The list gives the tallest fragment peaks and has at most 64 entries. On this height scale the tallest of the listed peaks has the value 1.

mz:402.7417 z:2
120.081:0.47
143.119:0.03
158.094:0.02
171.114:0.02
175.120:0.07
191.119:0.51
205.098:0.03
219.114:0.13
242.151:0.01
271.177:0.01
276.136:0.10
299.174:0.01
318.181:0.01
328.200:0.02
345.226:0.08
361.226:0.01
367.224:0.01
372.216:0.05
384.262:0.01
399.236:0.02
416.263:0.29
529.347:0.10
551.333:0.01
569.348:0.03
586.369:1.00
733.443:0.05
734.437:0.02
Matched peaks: 175.120: y1 +R; 345.226: y3 +GL; 416.263: y4 +A; 529.347: y5 +L; 586.369: y6 +G; 733.443: y7 +F; 367.224: y7++; 219.114: b2 +AF; 276.136: b3 +G; 158.094: y1-NH3; 271.177: y2-NH3; 328.200: y3-NH3; 399.236: y4-NH3; 569.348: y6-NH3; 191.119: a2; 143.119: internal-GL-CO; 171.114: internal-GL; 205.098: internal-FG; 242.151: internal-GLA; 299.174: internal-GLAG; 318.181: internal-FGL; 120.081: Imm-F
Interpretation: AFGLAGLR, 99%
Elemental formula: C37H61N11O9
Precursor mass error: +4.3 ppm
Bond coverage: 6 of 7

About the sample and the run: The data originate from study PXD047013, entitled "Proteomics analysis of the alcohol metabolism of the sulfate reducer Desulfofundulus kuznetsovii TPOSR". Sample species: Desulfofundulus sp. TPOSR. Proteins were proteolysed with trypsin. Note that the data were acquired on Orbitrap Exploris 480 with HCD fragmentation.